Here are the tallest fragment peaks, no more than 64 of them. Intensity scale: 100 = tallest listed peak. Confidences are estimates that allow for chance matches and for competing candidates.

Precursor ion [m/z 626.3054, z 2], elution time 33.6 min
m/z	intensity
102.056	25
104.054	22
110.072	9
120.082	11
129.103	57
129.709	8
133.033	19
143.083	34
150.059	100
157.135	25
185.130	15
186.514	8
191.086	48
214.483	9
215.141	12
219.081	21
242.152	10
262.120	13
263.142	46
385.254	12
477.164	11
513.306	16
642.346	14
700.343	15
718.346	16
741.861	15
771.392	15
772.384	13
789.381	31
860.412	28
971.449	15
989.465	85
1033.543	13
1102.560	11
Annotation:
y1 +M	150.06
y2 +I	263.14
y9	1033.54
b2 +SM	219.08
b4 +EE	477.16
b6 +KL	718.35
b7 +A	789.38
b8 +A	860.41
b9 +E	989.47
b10 +I	1102.56
b6-18	700.34
b9-18	971.45
a2	191.09
int. AA	143.08
int. LA-28	157.14
int. LA	185.13
E immonium	102.06
M immonium	104.05
Best match: SMEEKLAAEIM (0.99)
Modified residues: none; Chemical formula: C52H90N12O19S2; Calculated monoisotopic mass: 1250.5887 Da; Share of listed intensity explained: 70%; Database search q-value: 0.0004; Specificity: one end was not made by the enzyme

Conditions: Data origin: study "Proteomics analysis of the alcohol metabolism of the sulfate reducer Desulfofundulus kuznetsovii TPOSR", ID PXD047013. Sample organism: Desulfofundulus sp. TPOSR. Conditions of this sample: strain: TPOSR (DSM 110707); genome: GCF_011393055.1; material: cells; time: mid-exponential phase. The proteins had been digested by trypsin. Fragmentation: HCD; instrument: Orbitrap Exploris 480.